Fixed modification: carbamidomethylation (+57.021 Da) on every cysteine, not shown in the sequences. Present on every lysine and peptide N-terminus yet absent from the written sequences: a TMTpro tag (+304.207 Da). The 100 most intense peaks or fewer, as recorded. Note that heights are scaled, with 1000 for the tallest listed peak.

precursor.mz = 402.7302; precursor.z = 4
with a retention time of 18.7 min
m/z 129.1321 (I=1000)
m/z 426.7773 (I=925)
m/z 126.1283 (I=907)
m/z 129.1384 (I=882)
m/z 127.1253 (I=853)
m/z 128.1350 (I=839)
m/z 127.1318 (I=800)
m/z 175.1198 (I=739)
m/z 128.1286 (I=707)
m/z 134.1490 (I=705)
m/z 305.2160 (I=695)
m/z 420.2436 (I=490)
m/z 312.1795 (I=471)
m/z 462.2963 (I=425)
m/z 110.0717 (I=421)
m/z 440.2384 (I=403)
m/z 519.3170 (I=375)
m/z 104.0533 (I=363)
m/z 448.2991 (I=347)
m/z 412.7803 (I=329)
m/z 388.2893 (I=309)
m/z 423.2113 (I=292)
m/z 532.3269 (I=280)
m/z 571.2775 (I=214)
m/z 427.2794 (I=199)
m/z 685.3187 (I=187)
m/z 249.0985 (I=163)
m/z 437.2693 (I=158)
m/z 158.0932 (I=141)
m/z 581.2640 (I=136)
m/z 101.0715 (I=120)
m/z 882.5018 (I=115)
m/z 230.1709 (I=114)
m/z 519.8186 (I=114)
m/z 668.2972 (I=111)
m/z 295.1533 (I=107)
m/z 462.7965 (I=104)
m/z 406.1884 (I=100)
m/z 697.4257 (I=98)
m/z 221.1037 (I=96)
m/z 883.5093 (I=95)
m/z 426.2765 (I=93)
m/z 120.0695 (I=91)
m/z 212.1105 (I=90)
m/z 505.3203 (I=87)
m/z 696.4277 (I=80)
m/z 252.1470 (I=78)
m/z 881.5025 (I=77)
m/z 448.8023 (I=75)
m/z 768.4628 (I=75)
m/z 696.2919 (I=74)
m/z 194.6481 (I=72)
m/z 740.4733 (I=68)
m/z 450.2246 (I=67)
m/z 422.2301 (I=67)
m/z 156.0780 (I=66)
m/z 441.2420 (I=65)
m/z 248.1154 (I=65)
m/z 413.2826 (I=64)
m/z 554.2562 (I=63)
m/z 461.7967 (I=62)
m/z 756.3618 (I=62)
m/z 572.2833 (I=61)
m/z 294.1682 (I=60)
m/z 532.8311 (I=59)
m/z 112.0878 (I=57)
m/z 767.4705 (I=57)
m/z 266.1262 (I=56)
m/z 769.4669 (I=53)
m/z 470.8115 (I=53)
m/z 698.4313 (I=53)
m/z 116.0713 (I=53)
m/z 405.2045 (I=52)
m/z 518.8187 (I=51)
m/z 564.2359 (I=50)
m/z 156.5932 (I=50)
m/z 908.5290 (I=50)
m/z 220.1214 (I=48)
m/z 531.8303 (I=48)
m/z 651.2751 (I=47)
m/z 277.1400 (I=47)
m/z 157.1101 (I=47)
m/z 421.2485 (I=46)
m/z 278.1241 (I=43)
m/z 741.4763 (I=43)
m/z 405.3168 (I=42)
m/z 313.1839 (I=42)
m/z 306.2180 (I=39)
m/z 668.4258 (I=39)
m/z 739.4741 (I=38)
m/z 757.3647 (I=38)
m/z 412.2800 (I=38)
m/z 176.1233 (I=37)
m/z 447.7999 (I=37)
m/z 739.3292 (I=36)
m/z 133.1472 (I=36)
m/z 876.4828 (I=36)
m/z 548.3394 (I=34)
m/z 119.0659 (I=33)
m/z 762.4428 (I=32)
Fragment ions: 175.1198: y1 +R, 312.1795: y2 +H, 156.5932: y2(2+), 440.2384: y3 +Q, 571.2775: y4 +M, 685.3187: y5 +N, 756.3618: y6 +A, 420.2436: b1 +D, 426.7773: b2(2+) +K, 462.2963: b3(2+) +A, 519.3170: b4(2+) +N, 157.1101: y1-18, 158.0932: y1-17, 294.1682: y2-18, 295.1533: y2-17, 422.2301: y3-18, 423.2113: y3-17, 212.1105: y3-17(2+), 554.2562: y4-17, 668.2972: y5-17, 739.3292: y6-17, 266.1262: int(QH), 101.0715: immonium Q, 104.0533: immonium M, 110.0717: immonium H, 112.0878: immonium R-17, 305.2160: intact tag, 126.1283: tag reporter, 127.1253: tag reporter, 127.1318: tag reporter, 128.1286: tag reporter, 128.1350: tag reporter, 129.1321: tag reporter, 129.1384: tag reporter, 133.1472: tag reporter, 134.1490: tag reporter, 176.1233: y1 iso1, 306.2180: intact tag iso1, 313.1839: y2 iso1, 421.2485: b1 iso1, 427.2794: b2(2+) iso1, 441.2420: y3 iso1, 462.7965: b3(2+) iso1, 519.8186: b4(2+) iso1, 572.2833: y4 iso1, 757.3647: y6 iso1
Proposed peptide: DKANMQHR
Posterior probability: 99%
Other possibilities: none in contention
Molecular formula: C55[13C]14H116N18[15N]4O19S
Mass error: +3.6 ppm
Bond coverage: 7 of 7
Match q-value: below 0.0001
Measured neutral mass: 1606.892 Da
Residues whose order the peaks leave open: none

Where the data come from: The biological material was derived from Mus musculus. Proteolysis: trypsin. The instrument was Orbitrap Fusion Lumos.